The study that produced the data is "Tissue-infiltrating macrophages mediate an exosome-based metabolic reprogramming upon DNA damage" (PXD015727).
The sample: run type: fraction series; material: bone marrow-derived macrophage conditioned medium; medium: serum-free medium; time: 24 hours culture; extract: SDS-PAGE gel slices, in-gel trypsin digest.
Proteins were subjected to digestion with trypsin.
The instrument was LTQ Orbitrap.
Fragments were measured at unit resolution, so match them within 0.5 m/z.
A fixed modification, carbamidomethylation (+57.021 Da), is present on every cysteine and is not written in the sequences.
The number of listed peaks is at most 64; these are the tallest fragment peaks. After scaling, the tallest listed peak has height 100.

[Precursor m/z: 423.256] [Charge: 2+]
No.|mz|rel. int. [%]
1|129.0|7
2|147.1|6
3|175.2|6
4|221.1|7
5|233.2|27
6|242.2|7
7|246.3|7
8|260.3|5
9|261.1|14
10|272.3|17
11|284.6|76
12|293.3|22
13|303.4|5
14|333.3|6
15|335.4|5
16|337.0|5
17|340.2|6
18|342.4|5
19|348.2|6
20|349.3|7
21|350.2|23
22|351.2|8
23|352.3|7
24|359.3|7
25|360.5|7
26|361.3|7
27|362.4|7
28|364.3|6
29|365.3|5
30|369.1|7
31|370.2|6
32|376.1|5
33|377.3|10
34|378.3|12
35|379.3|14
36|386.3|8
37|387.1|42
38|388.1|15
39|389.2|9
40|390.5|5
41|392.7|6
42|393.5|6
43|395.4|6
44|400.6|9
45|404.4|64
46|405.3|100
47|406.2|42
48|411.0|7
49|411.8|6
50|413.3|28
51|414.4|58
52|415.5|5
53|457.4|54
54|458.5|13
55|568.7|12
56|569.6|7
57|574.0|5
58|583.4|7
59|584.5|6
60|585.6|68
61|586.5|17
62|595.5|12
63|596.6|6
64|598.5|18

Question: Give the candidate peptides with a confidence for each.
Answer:
1) FLQGKPR: confident, 99%

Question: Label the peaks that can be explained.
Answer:
  175.2 y1 +R
  272.3 y2 +P
  400.6 y3 +K
  457.4 y4 +G
  585.6 y5 +Q
  293.3 y5^2
  261.1 b2 +FL
  233.2 a2
  361.3 a3
  414.4 parent-H2O^2
  458.5 y4 isotope
  586.5 y5 isotope

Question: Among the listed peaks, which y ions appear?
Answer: y1, y2, y3, y4 and y5.

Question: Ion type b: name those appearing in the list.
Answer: b2.

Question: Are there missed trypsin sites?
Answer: Zero missed sites.

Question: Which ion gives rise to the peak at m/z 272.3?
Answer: m/z 272.3 corresponds to y2, i.e. the last 2 residues (PR), charge 1+.